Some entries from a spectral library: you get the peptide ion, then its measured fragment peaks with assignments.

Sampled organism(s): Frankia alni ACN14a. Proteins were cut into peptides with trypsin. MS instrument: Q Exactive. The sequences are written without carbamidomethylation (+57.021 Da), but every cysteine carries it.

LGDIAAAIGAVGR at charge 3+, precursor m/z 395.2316
86.10	97	imm. L/I
101.07	6	?
120.08	6	?
130.07	4	?
143.12	7	a2
157.13	13	internal-IA-CO
158.09	6	y1-NH3
171.11	7	b2
175.12	14	y1
185.13	11	internal-IA
201.12	4	?
211.14	5	?
214.12	5	internal-AAA
215.12	8	y2-NH3
221.96	11	?
232.14	13	y2
239.97	6	?
256.16	7	internal-IAA
278.02	12	?
282.18	4	?
286.14	14	b3
314.18	5	y3-NH3
327.20	5	internal-IAAA
331.21	18	y3
345.23	4	?
357.18	10	internal-GDIA
402.25	17	y4
410.20	5	?
425.24	4	?
428.21	11	?
442.24	4	y5-NH3
459.27	100	y5
470.26	4	b5
496.28	5	?
499.25	13	?
541.30	7	b6
572.35	14	y6
605.38	4	?
612.33	4	b7
643.38	5	y7
Match probability: 0.99